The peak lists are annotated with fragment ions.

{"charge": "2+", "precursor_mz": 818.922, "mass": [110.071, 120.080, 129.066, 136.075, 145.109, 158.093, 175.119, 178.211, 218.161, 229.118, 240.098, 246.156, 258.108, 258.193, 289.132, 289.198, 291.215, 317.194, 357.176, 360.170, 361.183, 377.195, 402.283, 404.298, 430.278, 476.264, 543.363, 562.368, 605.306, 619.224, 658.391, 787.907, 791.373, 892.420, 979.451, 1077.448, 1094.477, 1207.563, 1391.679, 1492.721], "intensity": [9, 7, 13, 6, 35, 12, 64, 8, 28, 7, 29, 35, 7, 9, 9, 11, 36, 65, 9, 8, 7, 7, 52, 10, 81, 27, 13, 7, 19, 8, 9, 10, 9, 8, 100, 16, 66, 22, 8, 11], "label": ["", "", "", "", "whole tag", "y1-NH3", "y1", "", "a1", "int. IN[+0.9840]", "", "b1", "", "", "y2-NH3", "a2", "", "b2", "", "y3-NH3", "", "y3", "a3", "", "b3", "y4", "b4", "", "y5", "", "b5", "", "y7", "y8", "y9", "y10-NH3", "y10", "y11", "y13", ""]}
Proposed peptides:
  [+144.1021]-TALIN[+0.9840]STGEEVAMR, 99%
PTMs: an iTRAQ 4-plex tag on the N-terminus and deamidation on N5; Formula: C65[13C]3H117N18[15N]O25S; Share of listed intensity explained: 79%; Backbone bonds with an ion: 11 of 13; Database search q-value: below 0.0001; Organism: Mus musculus; Order not fixed by the main ion series: G8-E9, A12-M13

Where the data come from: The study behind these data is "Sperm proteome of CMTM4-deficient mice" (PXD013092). The biological source of the sample is Mus musculus. The sample: material: sperm; itraq mix: Cmtm4 knockout and wild type. Digestion: trypsin. Acquired on Q Exactive.